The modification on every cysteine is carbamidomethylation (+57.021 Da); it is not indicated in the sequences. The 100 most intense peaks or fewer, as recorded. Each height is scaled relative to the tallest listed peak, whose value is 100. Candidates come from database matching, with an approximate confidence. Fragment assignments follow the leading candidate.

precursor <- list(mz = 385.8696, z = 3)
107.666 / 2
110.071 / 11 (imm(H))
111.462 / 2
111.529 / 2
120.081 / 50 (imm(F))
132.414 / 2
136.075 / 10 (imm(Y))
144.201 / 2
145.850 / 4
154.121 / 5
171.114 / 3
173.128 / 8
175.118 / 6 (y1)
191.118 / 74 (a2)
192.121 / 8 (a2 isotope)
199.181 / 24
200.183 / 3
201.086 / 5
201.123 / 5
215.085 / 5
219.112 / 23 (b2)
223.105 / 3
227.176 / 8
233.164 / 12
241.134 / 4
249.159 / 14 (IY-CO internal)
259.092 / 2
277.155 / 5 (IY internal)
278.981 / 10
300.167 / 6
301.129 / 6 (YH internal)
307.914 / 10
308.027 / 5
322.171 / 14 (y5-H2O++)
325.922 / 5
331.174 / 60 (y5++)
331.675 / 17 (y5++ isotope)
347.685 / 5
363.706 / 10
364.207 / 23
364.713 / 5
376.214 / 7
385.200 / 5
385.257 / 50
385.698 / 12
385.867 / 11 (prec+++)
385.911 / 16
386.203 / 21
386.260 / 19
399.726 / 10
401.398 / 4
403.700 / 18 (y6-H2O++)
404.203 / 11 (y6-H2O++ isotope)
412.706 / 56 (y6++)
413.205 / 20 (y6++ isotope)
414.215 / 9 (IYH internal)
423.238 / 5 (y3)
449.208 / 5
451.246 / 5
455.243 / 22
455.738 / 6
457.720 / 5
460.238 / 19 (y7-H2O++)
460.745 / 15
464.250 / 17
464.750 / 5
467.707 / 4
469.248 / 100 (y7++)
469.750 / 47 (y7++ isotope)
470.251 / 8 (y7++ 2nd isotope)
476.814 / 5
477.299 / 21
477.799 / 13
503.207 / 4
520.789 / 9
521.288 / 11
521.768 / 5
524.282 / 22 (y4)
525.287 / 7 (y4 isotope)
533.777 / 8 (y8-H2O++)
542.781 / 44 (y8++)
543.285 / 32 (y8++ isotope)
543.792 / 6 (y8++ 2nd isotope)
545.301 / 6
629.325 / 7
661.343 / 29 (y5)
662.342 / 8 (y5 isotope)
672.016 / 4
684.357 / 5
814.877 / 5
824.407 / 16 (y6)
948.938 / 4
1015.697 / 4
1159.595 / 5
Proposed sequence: AFIYHTTFR (very high)
Modifications: none
Molecular formula: C56H78N14O13
Error: -0.3 ppm
Matched intensity: 60%
Observed mass: 1154.587 Da

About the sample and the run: Experimental condition: run type: standard. Frag. method: HCD. Sample: chemically synthesised peptides.